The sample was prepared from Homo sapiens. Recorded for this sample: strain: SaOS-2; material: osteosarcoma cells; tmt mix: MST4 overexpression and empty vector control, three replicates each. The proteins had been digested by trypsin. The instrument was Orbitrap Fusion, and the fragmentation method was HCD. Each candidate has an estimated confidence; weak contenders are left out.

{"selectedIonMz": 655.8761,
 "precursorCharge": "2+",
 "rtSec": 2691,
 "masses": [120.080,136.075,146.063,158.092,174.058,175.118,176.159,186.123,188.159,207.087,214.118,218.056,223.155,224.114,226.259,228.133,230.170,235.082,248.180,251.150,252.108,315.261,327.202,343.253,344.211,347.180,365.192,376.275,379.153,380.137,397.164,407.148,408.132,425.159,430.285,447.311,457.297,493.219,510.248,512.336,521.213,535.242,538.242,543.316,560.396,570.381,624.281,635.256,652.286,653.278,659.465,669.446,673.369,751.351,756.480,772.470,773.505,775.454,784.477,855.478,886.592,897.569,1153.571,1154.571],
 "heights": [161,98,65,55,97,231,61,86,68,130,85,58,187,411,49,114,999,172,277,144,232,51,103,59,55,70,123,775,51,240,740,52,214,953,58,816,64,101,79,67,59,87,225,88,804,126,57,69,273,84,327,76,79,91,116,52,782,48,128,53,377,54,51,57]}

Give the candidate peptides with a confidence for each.
[Acetyl]-MNHLNVLAK[TMT6plex] (prob. 99%)

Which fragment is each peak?
ion	m/z
cleaved tag	230.170
b3	425.159
y2	447.311
y3	560.396
y5	773.505
y1	376.275
a3	397.164
int. NH-CO	224.114
y6	886.592
y4	659.465
b5	652.286
int. NH	252.108
b4	538.242
b3-NH3	408.132
int. HL-CO	223.155
int. HL	251.150
int. NHL	365.192
y5-NH3	756.480
int. LN	228.133
int. LNV	327.202
b1	174.058
b6	751.351
int. NV-CO	186.123
int. NV	214.118
a4	510.248
b5-NH3	635.256
a1	146.063
b4-NH3	521.213
y2-NH3	430.285
b3-H2O	407.148

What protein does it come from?
Breast cancer anti-estrogen resistance protein 1 (BCAR1, P56945), residues 1 to 9.